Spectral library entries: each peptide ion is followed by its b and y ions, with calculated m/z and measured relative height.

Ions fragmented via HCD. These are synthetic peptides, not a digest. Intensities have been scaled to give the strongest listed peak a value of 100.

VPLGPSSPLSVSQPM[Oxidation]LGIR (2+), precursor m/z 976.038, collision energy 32
* 175.119 → 20 <y1+>
* 197.128 → 49 <b2+>
* 310.213 → 12 <b3+>
* 345.224 → 12 <y3+>
* 367.234 → 35 <b4+>
* 458.309 → 8 <y4+>
* 464.287 → 3 <b5+>
* 551.319 → 7 <b6+>
* 657.366 → 21 <y12++>
* 700.882 → 5 <y13++>
* 702.397 → 52 <y6+>
* 792.924 → 20 <y15++>
* 821.435 → 32 <y16++>
* 830.455 → 12 <y7+>
* 848.488 → 9 <b9+>
* 877.977 → 5 <y17++>
* 917.487 → 67 <y8+>
* 926.503 → 79 <y18++>
* 935.520 → 12 <b10+>
* 1016.556 → 25 <y9+>
* 1034.588 → 5 <b11+>
* 1103.588 → 43 <y10+>
* 1216.672 → 12 <y11+>
* 1313.725 → 100 <y12+>
* 1400.757 → 20 <y13+>
* 1487.789 → 9 <y14+>
* 1584.841 → 28 <y15+>
* 1641.863 → 24 <y16+>
* 1754.947 → 18 <y17+>

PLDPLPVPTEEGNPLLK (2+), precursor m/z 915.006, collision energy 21
* 147.113 → 7 <y1+>
* 211.144 → 8 <b2+>
* 260.197 → 5 <y2+>
* 326.171 → 77 <b3+>
* 423.224 → 8 <b4+>
* 470.334 → 10 <y4+>
* 536.308 → 88 <b5+>
* 647.356 → 16 <y12++>
* 732.429 → 60 <b7+>
* 752.424 → 94 <y14++>
* 809.938 → 58 <y15++>
* 899.483 → 5 <y8+>
* 1097.584 → 66 <y10+>
* 1293.705 → 100 <y12+>
* 1503.842 → 29 <y14+>
* 1682.900 → 6 <b16+>

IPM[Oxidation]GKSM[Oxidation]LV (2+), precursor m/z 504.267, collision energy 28
* 118.086 → 1 <y1+>
* 211.144 → 3 <b2+>
* 231.170 → 2 <y2+>
* 358.180 → 1 <b3+>
* 378.206 → 1 <y3+>
* 389.185 → 7 <b7++>
* 399.198 → 1 <y7++>
* 415.201 → 1 <b4+>
* 445.727 → 5 <b8++>
* 447.725 → 100 <y8++>
* 465.238 → 1 <y4+>
* 543.296 → 1 <b5+>
* 593.333 → 1 <y5+>
* 630.328 → 1 <b6+>
* 650.354 → 4 <y6+>
* 777.363 → 1 <b7+>
* 797.390 → 7 <y7+>
* 890.447 → 1 <b8+>
* 894.442 → 5 <y8+>

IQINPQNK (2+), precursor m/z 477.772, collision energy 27
* 147.113 → 3 <y1+>
* 242.150 → 72 <b2+>
* 261.156 → 6 <y2+>
* 355.234 → 5 <b3+>
* 389.214 → 2 <y3+>
* 421.230 → 8 <y7++>
* 486.267 → 52 <y4+>
* 600.310 → 32 <y5+>
* 713.394 → 100 <y6+>
* 841.453 → 15 <y7+>

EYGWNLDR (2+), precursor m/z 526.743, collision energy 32
* 175.119 → 26 <y1+>
* 259.140 → 1 <y4++>
* 290.146 → 20 <y2+>
* 293.113 → 4 <b2+>
* 350.135 → 2 <b3+>
* 352.180 → 2 <y5++>
* 380.690 → 1 <y6++>
* 403.230 → 27 <y3+>
* 462.222 → 1 <y7++>
* 517.273 → 100 <y4+>
* 536.214 → 1 <b4+>
* 703.352 → 19 <y5+>
* 760.374 → 82 <y6+>
* 923.437 → 4 <y7+>

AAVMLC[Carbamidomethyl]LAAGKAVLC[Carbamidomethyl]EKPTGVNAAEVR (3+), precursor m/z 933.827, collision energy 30
* 143.081 → 5 <b2+>
* 175.119 → 8 <y1+>
* 242.150 → 41 <b3+>
* 274.187 → 14 <y2+>
* 373.190 → 18 <b4+>
* 403.230 → 1 <y3+>
* 474.267 → 1 <y4+>
* 486.274 → 12 <b5+>
* 507.272 → 8 <y10++>
* 545.304 → 3 <y5+>
* 571.320 → 8 <y11++>
* 646.305 → 8 <b6+>
* 659.347 → 6 <y6+>
* 715.856 → 4 <y13++>
* 759.389 → 7 <b7+>
* 772.398 → 12 <y14++>
* 815.437 → 7 <y8+>
* 821.933 → 5 <y15++>
* 830.426 → 6 <b8+>
* 857.451 → 8 <y16++>
* 901.463 → 5 <b9+>
* 916.485 → 8 <y9+>
* 921.499 → 6 <y17++>
* 942.499 → 1 <b18++>
* 950.009 → 21 <y18++>
* 985.528 → 25 <y19++>
* 1013.537 → 100 <y10+>
* 1021.047 → 31 <y20++>
* 1021.533 → 31 <b20++>
* 1077.589 → 21 <y21++>
* 1086.580 → 1 <b11+>
* 1141.632 → 11 <y11+>
* 1157.604 → 37 <y22++>
* 1157.617 → 37 <b12+>
* 1214.146 → 19 <y23++>
* 1256.685 → 5 <b13+>
* 1263.647 → 1 <b25++>
* 1270.675 → 5 <y12+>
* 1279.666 → 9 <y24++>
* 1329.200 → 1 <y25++>
* 1369.769 → 2 <b14+>
* 1430.706 → 7 <y13+>
* 1543.790 → 6 <y14+>
* 1642.858 → 1 <y15+>
* 1658.843 → 1 <b16+>
* 1713.895 → 1 <y16+>